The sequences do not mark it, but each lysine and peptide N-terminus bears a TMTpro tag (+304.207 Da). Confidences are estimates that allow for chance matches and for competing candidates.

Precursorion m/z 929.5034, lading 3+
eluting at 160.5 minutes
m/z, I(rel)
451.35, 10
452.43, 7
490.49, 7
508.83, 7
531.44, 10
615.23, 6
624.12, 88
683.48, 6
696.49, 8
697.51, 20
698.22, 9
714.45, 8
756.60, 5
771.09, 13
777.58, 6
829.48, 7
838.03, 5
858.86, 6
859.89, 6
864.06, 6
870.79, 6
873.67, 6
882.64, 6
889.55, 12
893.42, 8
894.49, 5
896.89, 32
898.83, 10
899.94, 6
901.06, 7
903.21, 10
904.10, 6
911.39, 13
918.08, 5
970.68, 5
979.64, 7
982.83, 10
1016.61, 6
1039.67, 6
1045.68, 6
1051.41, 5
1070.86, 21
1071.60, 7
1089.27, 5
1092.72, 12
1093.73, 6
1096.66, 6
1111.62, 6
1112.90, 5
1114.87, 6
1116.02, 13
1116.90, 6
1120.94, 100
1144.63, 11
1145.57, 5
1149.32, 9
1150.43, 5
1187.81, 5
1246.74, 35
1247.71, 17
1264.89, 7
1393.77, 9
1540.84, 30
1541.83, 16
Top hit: ILPQFLDDFFPPQDIMNK [near certain]
Theoretical neutral mass: 2785.5010 Da
Explained intensity: 32%
Bonds covered: 6 of 17
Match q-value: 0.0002
Species: Homo sapiens
Fragment ions: 451.35 y1; 696.49 y3; 531.44 b2; 756.60 b4; 1016.61 b6; 1111.62 b16++; 624.12 y8++ or b8++; 697.51 y9++ or b9++; 771.09 y10++ or b10++; 1246.74 y8 or b8; 1393.77 y9 or b9; 1540.84 y10 or b10

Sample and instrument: organism=Homo sapiens. Recorded for this sample: strain: HEK293T; material: cultured cells; extract: AHA-labelled newly synthesized proteins, streptavidin enrichment. Peptides were generated by digestion with trypsin. Data were collected with CID fragmentation on Orbitrap Fusion Lumos. Fragments were measured at unit resolution, so match them within 0.5 m/z.